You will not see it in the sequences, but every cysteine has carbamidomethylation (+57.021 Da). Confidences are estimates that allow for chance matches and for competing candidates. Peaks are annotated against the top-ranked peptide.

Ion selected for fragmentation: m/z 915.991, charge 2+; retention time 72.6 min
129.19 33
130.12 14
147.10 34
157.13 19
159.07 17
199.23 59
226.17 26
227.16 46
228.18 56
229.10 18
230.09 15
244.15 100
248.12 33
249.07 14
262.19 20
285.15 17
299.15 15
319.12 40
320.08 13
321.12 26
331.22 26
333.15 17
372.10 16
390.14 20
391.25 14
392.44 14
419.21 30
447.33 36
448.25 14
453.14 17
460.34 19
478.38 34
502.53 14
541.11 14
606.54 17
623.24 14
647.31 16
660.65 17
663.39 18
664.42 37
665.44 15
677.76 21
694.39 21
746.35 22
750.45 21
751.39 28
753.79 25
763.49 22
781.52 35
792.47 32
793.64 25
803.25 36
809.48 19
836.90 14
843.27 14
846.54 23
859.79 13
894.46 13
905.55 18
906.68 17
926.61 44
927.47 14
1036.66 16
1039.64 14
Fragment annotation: 147.10 (y(1)), 244.15 (y(2)), 331.22 (y(3)), 478.38 (y(4)), 664.42 (y(6)), 763.49 (y(7)), 926.61 (y(8)), 1039.64 (y(9)), 803.25 (y(15)++), 227.16 (b(2)), 792.47 (b(8)), 905.55 (b(9)), 129.19 (y(1)-H2O), 226.17 (y(2)-H2O), 647.31 (y(6)-NH3), 199.23 (a(2)), 746.35 (y(7)-NH3 or y(14)++), 665.44 (y(6) isotope), 927.47 (y(8) isotope)
Assignment: ILLGNSGHIYVADFSPK, probability 0.99
Mods: none | Chemical formula: C85H131N21O24 | Intensity explained: 41% | Taxon: Fusarium oxysporum

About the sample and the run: Species of origin: Fusarium oxysporum f. sp. lycopersici 4287. Conditions of this sample: strain: 4287; extract: secreted proteins, 3 kDa cutoff concentrate, in-gel trypsin digest. The sample was digested using trypsin. MS used: LTQ Orbitrap Elite. The fragment scans are low resolution (about ±0.5 m/z).